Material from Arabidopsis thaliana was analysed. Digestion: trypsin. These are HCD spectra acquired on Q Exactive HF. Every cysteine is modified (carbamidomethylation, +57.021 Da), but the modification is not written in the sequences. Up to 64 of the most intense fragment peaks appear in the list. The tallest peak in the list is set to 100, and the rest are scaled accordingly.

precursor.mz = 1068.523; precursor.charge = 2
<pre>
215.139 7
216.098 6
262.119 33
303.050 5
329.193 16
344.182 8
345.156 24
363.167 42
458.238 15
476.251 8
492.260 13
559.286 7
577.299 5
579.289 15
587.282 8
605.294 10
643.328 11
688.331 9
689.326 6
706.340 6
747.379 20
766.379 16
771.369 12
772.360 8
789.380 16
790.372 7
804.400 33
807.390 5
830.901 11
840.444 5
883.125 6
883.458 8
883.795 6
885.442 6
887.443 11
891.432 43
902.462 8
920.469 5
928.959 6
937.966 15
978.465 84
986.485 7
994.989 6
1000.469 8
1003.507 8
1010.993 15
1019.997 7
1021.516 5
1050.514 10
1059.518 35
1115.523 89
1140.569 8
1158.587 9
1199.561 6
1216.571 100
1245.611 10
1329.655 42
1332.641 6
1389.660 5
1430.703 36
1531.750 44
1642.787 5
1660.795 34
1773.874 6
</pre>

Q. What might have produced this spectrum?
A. FNTLETTLTHSSGPASYGRP - very strong

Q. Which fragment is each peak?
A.
215.139 → int. TL
216.098 → int. NT
262.119 → b2
329.193 → y3
344.182 → int. TLE
345.156 → b3-H2O
363.167 → b3
458.238 → b4-H2O
476.251 → b4
492.260 → y4
577.299 → a5
579.289 → y5
587.282 → b5-H2O
605.294 → b5
688.331 → b6-H2O
706.340 → b6
747.379 → y7
766.379 → y15 2+
789.380 → b7-H2O
804.400 → y8
807.390 → b7
830.901 → y16 2+
887.443 → y17 2+
891.432 → y9
902.462 → b8-H2O
920.469 → b8
928.959 → y18-H2O 2+
937.966 → y18 2+
978.465 → y10
994.989 → y19 2+
1003.507 → b9-H2O
1010.993 → b19 2+
1021.516 → b9
1059.518 → p-H2O 2+
1115.523 → y11
1140.569 → b10-H2O
1158.587 → b10
1216.571 → y12
1245.611 → b11
1329.655 → y13
1332.641 → b12
1389.660 → b13
1430.703 → y14
1531.750 → y15
1642.787 → y16-H2O
1660.795 → y16
1773.874 → y17

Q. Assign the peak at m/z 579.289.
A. At m/z 579.289 the ion is y5, which denotes the last 5 residues (SYGRP), charge 1+.

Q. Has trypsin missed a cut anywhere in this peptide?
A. Missed sites: 0.